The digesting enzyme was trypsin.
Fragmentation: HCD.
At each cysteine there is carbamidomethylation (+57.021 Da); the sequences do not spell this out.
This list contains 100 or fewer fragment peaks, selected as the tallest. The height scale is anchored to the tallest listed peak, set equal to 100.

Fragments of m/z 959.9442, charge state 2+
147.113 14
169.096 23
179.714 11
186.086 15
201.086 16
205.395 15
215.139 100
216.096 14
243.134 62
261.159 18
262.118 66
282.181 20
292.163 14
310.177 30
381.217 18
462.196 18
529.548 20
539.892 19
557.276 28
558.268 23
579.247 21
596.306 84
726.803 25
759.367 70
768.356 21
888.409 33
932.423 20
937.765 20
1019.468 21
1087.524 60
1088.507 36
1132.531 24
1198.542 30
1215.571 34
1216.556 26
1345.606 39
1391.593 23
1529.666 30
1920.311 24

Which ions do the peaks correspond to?
147.113 [y1] | 310.177 [y2] | 381.217 [y3] | 596.306 [y5] | 759.367 [y6] | 888.409 [y7] | 1215.571 [y10] | 243.134 [b2] | 1198.542 [y10-NH3] | 557.276 [b5-H2O] | 215.139 [a2] | 186.086 [internal-NA] | 201.086 [internal-AE] | 216.096 [internal-SQ] | 261.159 [internal-LF] | 262.118 [internal-FN] | 462.196 [internal-FNAE]

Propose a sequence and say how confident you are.
ELFNAEQQAEYSQAYK
Chance of being right: 99%
Close rivals: none close

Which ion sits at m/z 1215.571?
Ion: y10. m/z: 1215.571. Corresponds to the last 10 residues (QQAEYSQAYK), charge 1+.

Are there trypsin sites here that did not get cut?
No, none.

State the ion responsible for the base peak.
At m/z 215.139 the ion is a2, which denotes the first 2 residues (EL), charge 1+, minus CO.